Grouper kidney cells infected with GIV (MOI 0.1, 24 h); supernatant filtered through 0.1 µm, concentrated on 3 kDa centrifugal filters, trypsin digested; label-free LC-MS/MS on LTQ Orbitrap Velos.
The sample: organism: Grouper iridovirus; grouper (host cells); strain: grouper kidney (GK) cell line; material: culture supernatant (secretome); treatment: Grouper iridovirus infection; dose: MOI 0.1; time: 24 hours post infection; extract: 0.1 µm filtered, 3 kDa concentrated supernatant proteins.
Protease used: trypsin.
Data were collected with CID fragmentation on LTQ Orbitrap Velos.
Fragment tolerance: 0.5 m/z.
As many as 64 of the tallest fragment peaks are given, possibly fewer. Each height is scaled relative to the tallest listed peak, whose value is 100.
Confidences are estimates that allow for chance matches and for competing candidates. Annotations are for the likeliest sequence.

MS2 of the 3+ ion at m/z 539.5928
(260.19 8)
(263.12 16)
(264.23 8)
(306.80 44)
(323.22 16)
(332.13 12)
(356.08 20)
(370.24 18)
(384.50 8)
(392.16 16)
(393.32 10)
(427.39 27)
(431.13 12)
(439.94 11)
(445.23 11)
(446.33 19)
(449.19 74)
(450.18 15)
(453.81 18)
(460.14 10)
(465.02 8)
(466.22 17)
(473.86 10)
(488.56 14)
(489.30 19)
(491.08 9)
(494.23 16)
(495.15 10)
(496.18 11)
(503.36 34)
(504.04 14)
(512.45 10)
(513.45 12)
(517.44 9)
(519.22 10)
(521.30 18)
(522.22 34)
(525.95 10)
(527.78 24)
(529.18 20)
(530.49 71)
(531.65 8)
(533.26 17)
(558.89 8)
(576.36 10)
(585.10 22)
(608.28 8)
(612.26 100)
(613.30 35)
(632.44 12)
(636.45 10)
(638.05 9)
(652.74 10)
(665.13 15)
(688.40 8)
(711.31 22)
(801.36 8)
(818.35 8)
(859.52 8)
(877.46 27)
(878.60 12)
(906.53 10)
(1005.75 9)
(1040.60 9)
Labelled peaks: y5++ at 306.80 | b4 at 370.24 | y3 at 392.16 | y4-H2O at 431.13 | y4 at 449.19 | y4 M+1 at 450.18 | b8++ at 453.81 | b9++ at 503.36 | b10++ at 585.10 | y5 at 612.26 | y6 at 711.31 | b8 at 906.53
Candidates:
* KAGLC(+57.02)QTFVYGGC(+57.02)R, probability 90%
Monoisotopic mass: 1615.7599 Da
Precursor error: -2.1 ppm
Observed mass: 1615.757 Da
Specificity: one end was not made by the enzyme
Stretches of unproven order: K1-L4, C5-F8, G12-R14